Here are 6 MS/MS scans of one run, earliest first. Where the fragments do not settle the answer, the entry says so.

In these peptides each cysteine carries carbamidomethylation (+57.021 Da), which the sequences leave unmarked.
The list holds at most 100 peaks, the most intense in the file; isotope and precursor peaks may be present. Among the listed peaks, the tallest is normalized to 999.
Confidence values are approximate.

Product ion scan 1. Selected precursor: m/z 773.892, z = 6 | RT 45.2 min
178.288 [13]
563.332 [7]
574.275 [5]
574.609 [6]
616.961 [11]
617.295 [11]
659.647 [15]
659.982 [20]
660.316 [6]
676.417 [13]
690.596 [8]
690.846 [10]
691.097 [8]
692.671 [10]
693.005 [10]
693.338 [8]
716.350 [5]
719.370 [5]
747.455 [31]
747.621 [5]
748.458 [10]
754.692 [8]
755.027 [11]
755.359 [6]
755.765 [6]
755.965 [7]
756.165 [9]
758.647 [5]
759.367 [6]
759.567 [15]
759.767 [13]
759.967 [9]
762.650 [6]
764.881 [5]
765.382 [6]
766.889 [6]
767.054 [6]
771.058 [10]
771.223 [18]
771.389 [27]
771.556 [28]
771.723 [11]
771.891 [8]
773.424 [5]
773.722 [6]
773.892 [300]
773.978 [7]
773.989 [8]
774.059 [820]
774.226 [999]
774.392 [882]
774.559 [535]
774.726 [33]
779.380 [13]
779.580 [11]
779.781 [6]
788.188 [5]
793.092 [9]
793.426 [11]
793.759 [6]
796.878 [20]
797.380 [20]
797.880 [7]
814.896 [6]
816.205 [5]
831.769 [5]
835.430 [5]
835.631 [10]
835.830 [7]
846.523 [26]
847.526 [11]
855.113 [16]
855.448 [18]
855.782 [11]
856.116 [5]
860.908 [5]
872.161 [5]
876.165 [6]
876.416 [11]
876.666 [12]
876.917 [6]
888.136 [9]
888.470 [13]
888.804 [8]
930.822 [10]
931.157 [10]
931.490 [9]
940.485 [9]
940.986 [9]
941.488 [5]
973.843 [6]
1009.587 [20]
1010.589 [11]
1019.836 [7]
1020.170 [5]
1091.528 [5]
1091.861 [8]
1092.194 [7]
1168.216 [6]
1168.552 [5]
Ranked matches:
1. (-17.03)-QAFHDASFMLRPAHQQQVADILRDPEASENDKYVALQFLR [90%]
Molecular formula: C206H313N59O62S; Residues the ladder does not order: Q1-H14, I21-D24, P25-E29, N30-K32, Q37-R40
Ion assignments: y4 = 563.332, b15³⁺ = 574.275, b15³⁺ iso1 = 574.609, b16³⁺ = 616.961, b16³⁺ iso1 = 617.295, b17³⁺ = 659.647, b17³⁺ iso1 = 659.982, b17³⁺ iso2 = 660.316, y5 = 676.417, b18³⁺ = 692.671, b18³⁺ iso1 = 693.005, b18³⁺ iso2 = 693.338, b19³⁺ = 716.350, y6 = 747.455, y6 iso1 = 748.458, b20³⁺ = 754.692, b20³⁺ iso1 = 755.027, b20³⁺ iso2 = 755.359, precursor-NH3⁶⁺ = 771.058, precursor-NH3⁶⁺ iso1 = 771.223, precursor-NH3⁶⁺ iso2 = 771.389, precursor-NH3⁶⁺ iso3 = 771.556, precursor⁶⁺ = 773.892, precursor⁶⁺ iso1 = 774.059, precursor⁶⁺ iso2 = 774.226, precursor⁶⁺ iso3 = 774.392, y20³⁺ = 793.092, y20³⁺ iso1 = 793.426, y20³⁺ iso2 = 793.759, b14²⁺ = 796.878, b14²⁺ iso1 = 797.380, b14²⁺ iso2 = 797.880, y7 = 846.523, y7 iso1 = 847.526, y22³⁺ = 855.113, y22³⁺ iso1 = 855.448, y22³⁺ iso2 = 855.782, y22³⁺ iso3 = 856.116, b15²⁺ = 860.908, y23³⁺ = 888.136, y23³⁺ iso1 = 888.470, y23³⁺ iso2 = 888.804, y24³⁺ = 930.822, y24³⁺ iso1 = 931.157, y24³⁺ iso2 = 931.490, y16²⁺ = 940.485, y16²⁺ iso1 = 940.986, y16²⁺ iso2 = 941.488, y8 = 1009.587, y8 iso1 = 1010.589, b29³⁺ = 1091.528, b29³⁺ iso1 = 1091.861, b29³⁺ iso2 = 1092.194

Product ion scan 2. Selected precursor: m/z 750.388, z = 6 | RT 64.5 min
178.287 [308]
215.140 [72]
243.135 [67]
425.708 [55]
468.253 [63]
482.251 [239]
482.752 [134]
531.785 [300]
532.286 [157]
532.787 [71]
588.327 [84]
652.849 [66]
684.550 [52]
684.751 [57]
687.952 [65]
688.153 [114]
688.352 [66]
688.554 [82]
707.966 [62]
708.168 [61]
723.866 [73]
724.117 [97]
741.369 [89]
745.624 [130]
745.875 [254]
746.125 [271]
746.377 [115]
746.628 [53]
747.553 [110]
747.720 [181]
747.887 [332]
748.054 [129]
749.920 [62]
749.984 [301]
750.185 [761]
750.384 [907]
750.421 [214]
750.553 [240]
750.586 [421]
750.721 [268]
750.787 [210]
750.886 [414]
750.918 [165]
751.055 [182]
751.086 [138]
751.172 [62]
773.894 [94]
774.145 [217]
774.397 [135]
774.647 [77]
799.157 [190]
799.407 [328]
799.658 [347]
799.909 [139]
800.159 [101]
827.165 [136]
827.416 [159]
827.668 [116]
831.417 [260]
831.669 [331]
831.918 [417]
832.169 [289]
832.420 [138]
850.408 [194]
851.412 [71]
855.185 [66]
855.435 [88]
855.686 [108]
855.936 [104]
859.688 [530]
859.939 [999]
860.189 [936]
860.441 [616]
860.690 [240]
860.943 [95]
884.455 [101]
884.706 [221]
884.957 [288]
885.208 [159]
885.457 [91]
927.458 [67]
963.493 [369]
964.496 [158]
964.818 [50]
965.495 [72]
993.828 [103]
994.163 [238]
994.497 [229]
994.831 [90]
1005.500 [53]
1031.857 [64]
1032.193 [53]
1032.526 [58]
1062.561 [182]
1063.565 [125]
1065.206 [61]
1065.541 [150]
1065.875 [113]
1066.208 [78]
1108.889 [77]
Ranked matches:
1. ATHPTVENLVLETISLEYHEVLSAAFGHQVEENKHNALEK [90%]
Molecular formula: C199H310N54O65; Residues the ladder does not order: A1-N8, T13-I14, L16-K40
Ion assignments: b8²⁺ = 425.708, b9²⁺ = 482.251, b9²⁺ iso1 = 482.752, b10²⁺ = 531.785, b10²⁺ iso1 = 532.286, b10²⁺ iso2 = 532.787, b11²⁺ = 588.327, b12²⁺ = 652.849, precursor-NH3⁶⁺ = 747.553, precursor-NH3⁶⁺ iso1 = 747.720, precursor-NH3⁶⁺ iso2 = 747.887, precursor-NH3⁶⁺ iso3 = 748.054, precursor⁶⁺ = 750.384, precursor⁶⁺ iso1 = 750.553, precursor⁶⁺ iso2 = 750.721, precursor⁶⁺ iso3 = 750.886, b8 = 850.408, b8 iso1 = 851.412, b9 = 963.493, b9 iso1 = 964.496, y25³⁺ = 964.818, b9 iso2 = 965.495, y26³⁺ = 993.828, y26³⁺ iso1 = 994.163, y26³⁺ iso2 = 994.497, y26³⁺ iso3 = 994.831, b10 = 1062.561, b10 iso1 = 1063.565, y28³⁺ = 1065.206, y9-NH3 = 1065.541

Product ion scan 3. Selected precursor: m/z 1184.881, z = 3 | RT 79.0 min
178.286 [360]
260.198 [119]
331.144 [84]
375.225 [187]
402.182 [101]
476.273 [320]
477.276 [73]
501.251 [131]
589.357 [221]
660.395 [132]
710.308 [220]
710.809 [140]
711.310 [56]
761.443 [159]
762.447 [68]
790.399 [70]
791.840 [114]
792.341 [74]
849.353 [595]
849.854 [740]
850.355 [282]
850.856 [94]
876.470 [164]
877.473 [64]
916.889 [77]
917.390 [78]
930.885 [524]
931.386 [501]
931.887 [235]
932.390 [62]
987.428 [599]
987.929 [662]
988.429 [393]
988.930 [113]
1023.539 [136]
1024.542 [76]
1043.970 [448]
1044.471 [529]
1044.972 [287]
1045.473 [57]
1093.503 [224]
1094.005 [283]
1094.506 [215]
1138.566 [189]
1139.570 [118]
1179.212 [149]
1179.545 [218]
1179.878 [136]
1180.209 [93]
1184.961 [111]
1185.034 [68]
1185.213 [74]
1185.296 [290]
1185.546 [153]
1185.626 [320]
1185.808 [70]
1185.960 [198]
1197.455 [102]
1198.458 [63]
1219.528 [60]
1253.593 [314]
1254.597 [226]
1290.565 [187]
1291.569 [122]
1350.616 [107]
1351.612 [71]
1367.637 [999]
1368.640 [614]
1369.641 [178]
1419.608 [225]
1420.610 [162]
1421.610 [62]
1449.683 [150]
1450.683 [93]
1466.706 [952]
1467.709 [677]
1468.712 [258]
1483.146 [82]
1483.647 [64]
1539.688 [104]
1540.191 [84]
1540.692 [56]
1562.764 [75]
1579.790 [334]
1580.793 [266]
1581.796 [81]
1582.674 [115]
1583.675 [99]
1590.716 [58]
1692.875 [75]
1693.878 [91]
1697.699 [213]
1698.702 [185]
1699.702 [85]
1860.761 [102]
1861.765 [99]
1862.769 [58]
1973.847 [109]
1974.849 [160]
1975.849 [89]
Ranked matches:
1. MAQAVAEMSHYAEYDYLIVNDDFDTALTDLK [99%]
Molecular formula: C157H234N36O54S2; Residues the ladder does not order: M1-Q3, A6-Y11, L30-K31
Ion assignments: y2 = 260.198, b3 = 331.144, y3 = 375.225, b4 = 402.182, y4 = 476.273, y4 iso1 = 477.276, b5 = 501.251, y5 = 589.357, y6 = 660.395, b13²⁺ = 710.308, b13²⁺ iso1 = 710.809, b13²⁺ iso2 = 711.310, y7 = 761.443, y7 iso1 = 762.447, y14²⁺ = 790.399, b14²⁺ = 791.840, b14²⁺ iso1 = 792.341, b15²⁺ = 849.353, b15²⁺ iso1 = 849.854, b15²⁺ iso2 = 850.355, b15²⁺ iso3 = 850.856, y8 = 876.470, y8 iso1 = 877.473, b16²⁺ = 930.885, b16²⁺ iso1 = 931.386, b16²⁺ iso2 = 931.887, b16²⁺ iso3 = 932.390, b17²⁺ = 987.428, b17²⁺ iso1 = 987.929, b17²⁺ iso2 = 988.429, b17²⁺ iso3 = 988.930, y9 = 1023.539, y9 iso1 = 1024.542, b18²⁺ = 1043.970, b18²⁺ iso1 = 1044.471, b18²⁺ iso2 = 1044.972, b18²⁺ iso3 = 1045.473, b19²⁺ = 1093.503, b19²⁺ iso1 = 1094.005, b19²⁺ iso2 = 1094.506, y10 = 1138.566, y10 iso1 = 1139.570, precursor-NH3³⁺ = 1179.212, precursor-NH3³⁺ iso1 = 1179.545, precursor-NH3³⁺ iso2 = 1179.878, precursor-NH3³⁺ iso3 = 1180.209, b11 = 1219.528, y11 = 1253.593, y11 iso1 = 1254.597, b12 = 1290.565, b12 iso1 = 1291.569, y12-NH3 = 1350.616, y12-NH3 iso1 = 1351.612, y12 = 1367.637, y12 iso1 = 1368.640, y12 iso2 = 1369.641, b13 = 1419.608, b13 iso1 = 1420.610, b13 iso2 = 1421.610, y13-NH3 = 1449.683, y13-NH3 iso1 = 1450.683, y13 = 1466.706, y13 iso1 = 1467.709, y13 iso2 = 1468.712, y14-NH3 = 1562.764, y14 = 1579.790, y14 iso1 = 1580.793, y14 iso2 = 1581.796, b14 = 1582.674, b14 iso1 = 1583.675, y15 = 1692.875, y15 iso1 = 1693.878, b15 = 1697.699, b15 iso1 = 1698.702, b15 iso2 = 1699.702, b16 = 1860.761, b16 iso1 = 1861.765, b16 iso2 = 1862.769, b17 = 1973.847, b17 iso1 = 1974.849, b17 iso2 = 1975.849

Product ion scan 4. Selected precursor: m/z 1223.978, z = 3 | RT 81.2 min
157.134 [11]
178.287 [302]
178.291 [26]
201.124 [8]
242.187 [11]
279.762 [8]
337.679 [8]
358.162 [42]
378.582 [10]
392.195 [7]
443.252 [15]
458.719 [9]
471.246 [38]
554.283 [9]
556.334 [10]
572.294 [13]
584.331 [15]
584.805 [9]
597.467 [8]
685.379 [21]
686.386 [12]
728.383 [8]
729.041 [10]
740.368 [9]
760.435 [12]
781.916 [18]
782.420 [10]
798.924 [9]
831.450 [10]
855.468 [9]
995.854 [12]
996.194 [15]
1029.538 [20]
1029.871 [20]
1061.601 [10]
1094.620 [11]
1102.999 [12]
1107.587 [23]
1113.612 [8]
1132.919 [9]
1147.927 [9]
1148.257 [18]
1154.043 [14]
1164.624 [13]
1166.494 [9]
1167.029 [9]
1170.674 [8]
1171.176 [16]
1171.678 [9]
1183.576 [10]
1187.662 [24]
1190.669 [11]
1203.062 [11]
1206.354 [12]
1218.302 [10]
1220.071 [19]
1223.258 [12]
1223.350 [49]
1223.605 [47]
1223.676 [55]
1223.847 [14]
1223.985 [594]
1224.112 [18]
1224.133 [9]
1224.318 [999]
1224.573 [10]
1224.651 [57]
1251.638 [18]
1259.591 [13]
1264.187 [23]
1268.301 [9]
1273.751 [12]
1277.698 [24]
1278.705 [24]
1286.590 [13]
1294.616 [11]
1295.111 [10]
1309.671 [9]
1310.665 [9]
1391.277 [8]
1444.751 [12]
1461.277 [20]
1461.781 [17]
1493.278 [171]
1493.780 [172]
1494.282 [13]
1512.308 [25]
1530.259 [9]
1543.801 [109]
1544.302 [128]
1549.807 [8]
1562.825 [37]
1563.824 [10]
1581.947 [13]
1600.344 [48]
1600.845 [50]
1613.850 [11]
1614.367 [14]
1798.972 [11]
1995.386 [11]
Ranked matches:
1. LEDIITPM(+15.99)DVSIIGCVVNGPGEALVSTLGVTGGNKK [90%]
Molecular formula: C158H269N41O54S2; Residues the ladder does not order: L1-D3, M8-V10, S11-I13, G14-V17, N18-A23, L24-V25, S26-L28, G29-K36
Ion assignments: b3 = 358.162, a4 = 443.252, b4 = 471.246, a5 = 556.334, b5 = 584.331, b6 = 685.379, b6 iso1 = 686.386, y8 = 760.435, y11 = 1061.601, y23²⁺ = 1107.587, precursor-NH3³⁺ = 1218.302, precursor³⁺ = 1223.985, precursor³⁺ iso1 = 1224.318, precursor³⁺ iso2 = 1224.651, y26²⁺ = 1264.187, y13 = 1273.751, y29²⁺ = 1444.751, y30-CH4SO²⁺ = 1461.277, y30-CH4SO²⁺ iso1 = 1461.781, y30²⁺ = 1493.278, y30²⁺ iso1 = 1493.780, y30²⁺ iso2 = 1494.282, y31²⁺ = 1543.801, y31²⁺ iso1 = 1544.302, y32²⁺ = 1600.344, y32²⁺ iso1 = 1600.845, y19 = 1798.972

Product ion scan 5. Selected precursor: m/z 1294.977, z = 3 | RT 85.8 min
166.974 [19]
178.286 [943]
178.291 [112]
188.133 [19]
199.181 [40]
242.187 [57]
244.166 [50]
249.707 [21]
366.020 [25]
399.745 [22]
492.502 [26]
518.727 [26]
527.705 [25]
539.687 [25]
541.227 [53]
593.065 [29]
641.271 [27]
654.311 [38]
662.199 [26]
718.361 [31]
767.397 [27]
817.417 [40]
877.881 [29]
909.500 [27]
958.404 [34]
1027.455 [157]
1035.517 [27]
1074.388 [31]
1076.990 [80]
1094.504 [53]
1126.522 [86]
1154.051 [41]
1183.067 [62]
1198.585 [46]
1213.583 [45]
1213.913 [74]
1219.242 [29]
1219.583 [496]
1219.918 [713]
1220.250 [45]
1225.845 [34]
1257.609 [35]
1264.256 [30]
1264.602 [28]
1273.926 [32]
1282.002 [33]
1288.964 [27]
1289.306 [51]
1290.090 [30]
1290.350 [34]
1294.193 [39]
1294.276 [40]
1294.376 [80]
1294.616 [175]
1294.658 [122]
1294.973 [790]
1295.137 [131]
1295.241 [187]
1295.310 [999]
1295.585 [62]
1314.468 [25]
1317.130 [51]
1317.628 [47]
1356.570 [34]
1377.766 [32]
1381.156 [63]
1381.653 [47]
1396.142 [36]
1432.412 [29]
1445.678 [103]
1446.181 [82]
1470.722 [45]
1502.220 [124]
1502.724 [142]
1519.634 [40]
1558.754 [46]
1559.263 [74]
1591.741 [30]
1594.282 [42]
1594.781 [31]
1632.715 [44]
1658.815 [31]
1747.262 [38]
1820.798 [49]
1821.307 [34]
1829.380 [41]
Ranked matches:
1. LIPDEQAIIEQTLCELVDEM(+15.99)SCHLVLTTGGTGPAR [60%]
Ion assignments: a2 = 199.181, b7 = 767.397, y9 = 817.417, y33³⁺ = 1219.583, y33³⁺ iso1 = 1219.918, y33³⁺ iso2 = 1220.250, precursor-H2O³⁺ = 1288.964, precursor-H2O³⁺ iso1 = 1289.306, precursor³⁺ = 1294.973, precursor³⁺ iso1 = 1295.310, y24²⁺ = 1317.130, y24²⁺ iso1 = 1317.628, y25²⁺ = 1381.156, y25²⁺ iso1 = 1381.653, y26²⁺ = 1445.678, y26²⁺ iso1 = 1446.181, y27²⁺ = 1502.220, y27²⁺ iso1 = 1502.724, y28²⁺ = 1558.754, y28²⁺ iso1 = 1559.263, y29²⁺ = 1594.282, y29²⁺ iso1 = 1594.781

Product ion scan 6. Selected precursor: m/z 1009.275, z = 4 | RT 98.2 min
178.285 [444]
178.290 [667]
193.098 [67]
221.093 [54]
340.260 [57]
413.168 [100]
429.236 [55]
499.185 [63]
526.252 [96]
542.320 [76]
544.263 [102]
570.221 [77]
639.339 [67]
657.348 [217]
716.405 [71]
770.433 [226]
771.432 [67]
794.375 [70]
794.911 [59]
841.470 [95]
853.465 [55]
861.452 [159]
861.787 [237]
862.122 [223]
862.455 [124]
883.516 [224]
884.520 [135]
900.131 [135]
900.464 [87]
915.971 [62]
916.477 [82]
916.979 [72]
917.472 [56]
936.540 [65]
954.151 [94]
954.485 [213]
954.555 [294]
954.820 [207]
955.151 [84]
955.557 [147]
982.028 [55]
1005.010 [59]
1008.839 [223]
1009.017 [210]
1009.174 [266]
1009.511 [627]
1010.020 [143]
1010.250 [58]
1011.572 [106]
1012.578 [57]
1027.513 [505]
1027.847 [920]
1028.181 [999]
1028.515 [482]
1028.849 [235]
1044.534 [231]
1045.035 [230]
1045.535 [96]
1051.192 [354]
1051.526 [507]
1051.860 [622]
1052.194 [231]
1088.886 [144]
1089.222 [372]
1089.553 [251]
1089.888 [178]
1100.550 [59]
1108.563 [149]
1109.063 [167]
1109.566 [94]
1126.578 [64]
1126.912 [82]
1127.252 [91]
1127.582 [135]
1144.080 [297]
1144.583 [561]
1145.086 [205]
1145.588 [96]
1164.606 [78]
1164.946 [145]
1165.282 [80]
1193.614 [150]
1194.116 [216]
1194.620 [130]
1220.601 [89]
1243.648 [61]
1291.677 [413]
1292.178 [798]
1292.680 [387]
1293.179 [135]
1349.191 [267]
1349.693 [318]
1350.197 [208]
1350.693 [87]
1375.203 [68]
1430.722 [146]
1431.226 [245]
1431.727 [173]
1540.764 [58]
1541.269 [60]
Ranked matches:
1. DIDSILLLAGYYDPVVAQAWLENWQGLHHAIATGQR [99%]
Molecular formula: C185H277N49O53; Residues the ladder does not order: D1-I5, P14-V15, A19-W20, L21-E22, N23-H28, A30-R36
Ion assignments: GY-CO internal = 193.098, GY internal = 221.093, ILL internal = 340.260, b4-H2O = 413.168, IDSI internal = 429.236, GYYD internal = 499.185, b5-H2O = 526.252, b5 = 544.263, b6-H2O = 639.339, b6 = 657.348, y7 = 716.405, b7 = 770.433, b7 iso1 = 771.432, y14²⁺ = 794.911, y8 = 853.465, y23³⁺ = 861.452, y23³⁺ iso1 = 861.787, y23³⁺ iso2 = 862.122, y23³⁺ iso3 = 862.455, b8 = 883.516, b8 iso1 = 884.520, y16²⁺ = 915.971, y16²⁺ iso1 = 916.477, y16²⁺ iso2 = 916.979, b9-H2O = 936.540, y25³⁺ = 954.151, y25³⁺ iso1 = 954.485, b9 = 954.555, y25³⁺ iso2 = 954.820, y25³⁺ iso3 = 955.151, b9 iso1 = 955.557, precursor-NH3⁴⁺ = 1005.010, b10 = 1011.572, b10 iso1 = 1012.578, y27³⁺ = 1027.513, y27³⁺ iso1 = 1027.847, y27³⁺ iso2 = 1028.181, y27³⁺ iso3 = 1028.515, y18²⁺ = 1044.534, y18²⁺ iso1 = 1045.035, y18²⁺ iso2 = 1045.535, y28³⁺ = 1051.192, y28³⁺ iso1 = 1051.526, y28³⁺ iso2 = 1051.860, y28³⁺ iso3 = 1052.194, y29³⁺ = 1088.886, y29³⁺ iso1 = 1089.222, y29³⁺ iso2 = 1089.553, y29³⁺ iso3 = 1089.888, y19²⁺ = 1108.563, y19²⁺ iso1 = 1109.063, y19²⁺ iso2 = 1109.566, y30³⁺ = 1126.578, y30³⁺ iso1 = 1126.912, y30³⁺ iso2 = 1127.252, y30³⁺ iso3 = 1127.582, y20²⁺ = 1144.080, y20²⁺ iso1 = 1144.583, y20²⁺ iso2 = 1145.086, y20²⁺ iso3 = 1145.588, y21²⁺ = 1193.614, y21²⁺ iso1 = 1194.116, y21²⁺ iso2 = 1194.620, y23²⁺ = 1291.677, y23²⁺ iso1 = 1292.178, y23²⁺ iso2 = 1292.680, y23²⁺ iso3 = 1293.179, y24²⁺ = 1349.191, y24²⁺ iso1 = 1349.693, y24²⁺ iso2 = 1350.197, y24²⁺ iso3 = 1350.693, y25²⁺ = 1430.722, y25²⁺ iso1 = 1431.226, y25²⁺ iso2 = 1431.727, y27²⁺ = 1540.764, y27²⁺ iso1 = 1541.269

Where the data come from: Species sampled: Escherichia coli. Sample conditions: fraction: peptide SEC fraction 5. The digesting enzyme was trypsin. For these measurements the instrument was Orbitrap Fusion Lumos and fragmentation was done by HCD.